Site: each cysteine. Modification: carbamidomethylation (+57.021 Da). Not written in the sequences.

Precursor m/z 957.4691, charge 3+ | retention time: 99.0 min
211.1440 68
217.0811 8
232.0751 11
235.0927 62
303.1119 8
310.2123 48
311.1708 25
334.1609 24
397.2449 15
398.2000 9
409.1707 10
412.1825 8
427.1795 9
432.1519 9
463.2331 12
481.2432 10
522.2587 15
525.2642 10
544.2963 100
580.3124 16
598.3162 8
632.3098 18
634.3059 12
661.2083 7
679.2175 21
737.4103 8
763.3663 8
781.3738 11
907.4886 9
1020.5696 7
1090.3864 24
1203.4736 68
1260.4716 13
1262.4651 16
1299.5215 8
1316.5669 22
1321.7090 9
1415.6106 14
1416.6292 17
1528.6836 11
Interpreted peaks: internal-PI (211.1440), y2-H2O (217.0811), b2 (232.0751), y2 (235.0927), b3 (303.1119), internal-VPI (310.2123), internal-NPV (311.1708), y3 (334.1609), internal-PIVS (397.2449), internal-SNPV (398.2000), internal-PEAN (412.1825), b4 (432.1519), internal-PEANI (525.2642), y5 (544.2963), internal-PVNSTV (598.3162), b6-H2O (661.2083), b6 (679.2175), b10 (1090.3864), b11 (1203.4736), b12-NH3 (1299.5215), b12 (1316.5669), b13 (1415.6106)
Peptide: ACAESCPEANILVISNPVNSTVPIVSE [0.90]
Molecular formula: C121H200N32O44S2 | Precursor mass error: +0.6 ppm | Bonds covered: 11 of 26 | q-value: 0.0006 | Protein's organism: Sordaria macrospora | Neutral mass: 2869.385 Da | Peptide ends: one end was not made by the enzyme | Stretches of unproven order: A1-C2, S5-C6, P7-N10, I14-V22, P23-I24, S26-E27

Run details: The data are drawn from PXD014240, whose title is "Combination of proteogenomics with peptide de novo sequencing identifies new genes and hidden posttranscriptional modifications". The sample comes from Sordaria macrospora. Recorded for this sample: strain: R19027 (wild type); genotype: wild type; genome: PRJNA391581; material: mycelium; time: 7 days; medium: BMM liquid medium; method: trypsin digestion, pH 8. Proteins were cut into peptides with trypsin.